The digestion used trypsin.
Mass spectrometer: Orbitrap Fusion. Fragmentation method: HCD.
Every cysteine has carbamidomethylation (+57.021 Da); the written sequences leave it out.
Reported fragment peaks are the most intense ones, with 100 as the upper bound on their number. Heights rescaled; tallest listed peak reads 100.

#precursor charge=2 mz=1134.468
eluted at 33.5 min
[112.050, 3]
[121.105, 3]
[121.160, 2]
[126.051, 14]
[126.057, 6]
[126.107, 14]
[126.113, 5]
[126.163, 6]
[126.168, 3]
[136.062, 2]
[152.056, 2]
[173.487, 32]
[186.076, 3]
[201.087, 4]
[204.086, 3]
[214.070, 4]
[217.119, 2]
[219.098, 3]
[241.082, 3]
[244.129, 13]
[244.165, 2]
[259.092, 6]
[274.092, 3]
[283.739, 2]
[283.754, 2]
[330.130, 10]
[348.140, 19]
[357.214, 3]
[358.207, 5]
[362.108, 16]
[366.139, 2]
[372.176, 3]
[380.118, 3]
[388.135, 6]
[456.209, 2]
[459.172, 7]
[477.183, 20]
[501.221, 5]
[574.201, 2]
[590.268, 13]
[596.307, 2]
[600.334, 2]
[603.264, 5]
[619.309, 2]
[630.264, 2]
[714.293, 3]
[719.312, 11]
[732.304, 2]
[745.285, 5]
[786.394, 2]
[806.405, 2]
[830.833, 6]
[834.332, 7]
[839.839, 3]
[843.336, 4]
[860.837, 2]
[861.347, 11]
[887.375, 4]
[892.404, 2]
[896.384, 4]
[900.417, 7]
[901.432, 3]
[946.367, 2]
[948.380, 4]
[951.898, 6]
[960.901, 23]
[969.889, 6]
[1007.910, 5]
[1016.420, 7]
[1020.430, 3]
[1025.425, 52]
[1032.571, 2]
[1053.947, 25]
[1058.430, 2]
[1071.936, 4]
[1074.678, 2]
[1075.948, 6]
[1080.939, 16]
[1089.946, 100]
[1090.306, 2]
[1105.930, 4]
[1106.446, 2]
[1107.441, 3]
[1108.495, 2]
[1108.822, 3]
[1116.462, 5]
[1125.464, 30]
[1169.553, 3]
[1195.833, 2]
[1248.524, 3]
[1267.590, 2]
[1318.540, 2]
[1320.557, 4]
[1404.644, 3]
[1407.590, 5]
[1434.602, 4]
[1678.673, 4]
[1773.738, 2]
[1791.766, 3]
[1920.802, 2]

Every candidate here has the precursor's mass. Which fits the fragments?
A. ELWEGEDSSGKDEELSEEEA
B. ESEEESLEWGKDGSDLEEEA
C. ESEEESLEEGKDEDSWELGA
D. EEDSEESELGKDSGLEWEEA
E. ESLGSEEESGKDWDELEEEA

Candidate E.

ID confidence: confident, 99%
Fragment annotation:
| m/z | ion |
|---|---|
| 201.087 | y2-H2O |
| 219.098 | y2 |
| 241.082 | int. EE-H2O |
| 244.129 | int. KD |
| 259.092 | int. EE |
| 330.130 | y3-H2O |
| 348.140 | y3 |
| 372.176 | int. ELE |
| 388.135 | int. EEE |
| 456.209 | b5-H2O |
| 459.172 | y4-H2O |
| 477.183 | y4 |
| 501.221 | int. ELEE |
| 590.268 | y5 |
| 603.264 | b6 |
| 714.293 | b7-H2O |
| 719.312 | y6 |
| 732.304 | b7 |
| 830.833 | b15-H2O++ |
| 834.332 | y7 |
| 839.839 | b15++ |
| 843.336 | b8-H2O |
| 861.347 | b8 |
| 887.375 | b16-H2O++ |
| 896.384 | b16++ |
| 948.380 | b9 |
| 951.898 | b17-H2O++ |
| 960.901 | b17++ |
| 969.889 | y17++ |
| 1016.420 | b18-H2O++ |
| 1025.425 | b18++ |
| 1080.939 | b19-H2O++ |
| 1089.946 | b19++ |
| 1116.462 | b11-NH3 |
| 1125.464 | p-H2O++ |
| 1248.524 | b12 |
| 1320.557 | y11 |
| 1407.590 | y12 |
| 1434.602 | b13 |
| 1678.673 | b15 |
| 1773.738 | b16-H2O |
| 1791.766 | b16 |
| 1920.802 | b17 |